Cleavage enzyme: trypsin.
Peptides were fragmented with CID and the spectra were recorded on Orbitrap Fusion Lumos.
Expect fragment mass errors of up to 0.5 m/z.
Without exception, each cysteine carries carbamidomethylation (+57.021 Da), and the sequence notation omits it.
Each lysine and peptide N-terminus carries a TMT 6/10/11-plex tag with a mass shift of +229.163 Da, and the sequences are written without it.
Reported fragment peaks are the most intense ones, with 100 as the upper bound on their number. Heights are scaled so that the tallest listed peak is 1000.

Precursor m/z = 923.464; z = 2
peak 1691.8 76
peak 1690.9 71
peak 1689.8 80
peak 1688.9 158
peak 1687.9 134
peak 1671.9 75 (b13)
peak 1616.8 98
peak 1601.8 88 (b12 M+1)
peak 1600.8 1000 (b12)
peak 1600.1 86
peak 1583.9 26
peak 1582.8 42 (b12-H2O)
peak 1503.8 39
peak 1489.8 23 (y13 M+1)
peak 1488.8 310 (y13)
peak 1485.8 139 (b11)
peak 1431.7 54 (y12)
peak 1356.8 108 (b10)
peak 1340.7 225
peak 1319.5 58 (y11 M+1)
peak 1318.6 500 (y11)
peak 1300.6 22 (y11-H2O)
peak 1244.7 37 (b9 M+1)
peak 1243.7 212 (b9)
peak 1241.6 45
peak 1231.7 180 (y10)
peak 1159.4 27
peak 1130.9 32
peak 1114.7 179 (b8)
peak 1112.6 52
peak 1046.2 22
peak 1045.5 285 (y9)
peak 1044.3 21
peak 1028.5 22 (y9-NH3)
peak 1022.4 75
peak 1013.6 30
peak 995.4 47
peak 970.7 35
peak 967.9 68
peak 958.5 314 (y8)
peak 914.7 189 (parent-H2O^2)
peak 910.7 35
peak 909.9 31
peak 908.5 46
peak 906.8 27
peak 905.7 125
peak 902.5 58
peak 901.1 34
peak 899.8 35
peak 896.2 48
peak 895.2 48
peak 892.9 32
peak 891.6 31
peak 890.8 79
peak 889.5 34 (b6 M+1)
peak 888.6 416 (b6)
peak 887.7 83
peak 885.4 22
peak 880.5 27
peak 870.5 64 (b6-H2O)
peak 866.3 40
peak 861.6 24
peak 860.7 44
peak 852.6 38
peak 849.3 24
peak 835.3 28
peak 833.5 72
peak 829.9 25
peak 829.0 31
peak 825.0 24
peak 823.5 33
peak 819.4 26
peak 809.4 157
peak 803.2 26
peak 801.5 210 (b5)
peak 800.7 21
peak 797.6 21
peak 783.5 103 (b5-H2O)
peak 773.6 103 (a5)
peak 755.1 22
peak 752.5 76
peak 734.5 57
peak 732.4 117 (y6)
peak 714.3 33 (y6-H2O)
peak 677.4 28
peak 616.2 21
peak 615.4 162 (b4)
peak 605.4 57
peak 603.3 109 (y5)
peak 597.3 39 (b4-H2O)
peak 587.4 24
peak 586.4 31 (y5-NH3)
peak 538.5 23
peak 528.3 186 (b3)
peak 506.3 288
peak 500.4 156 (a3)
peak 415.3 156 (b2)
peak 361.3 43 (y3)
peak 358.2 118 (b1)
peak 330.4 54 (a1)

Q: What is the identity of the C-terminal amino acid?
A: Arginine, R.

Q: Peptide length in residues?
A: 14 residues in total.

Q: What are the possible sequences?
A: QGISWSPEEIEDAR
Confidence in the match: 99%

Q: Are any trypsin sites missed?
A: There are none.

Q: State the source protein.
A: Zinc fingers and homeoboxes protein 3 (ZHX3, Q9H4I2), residues 359 to 372.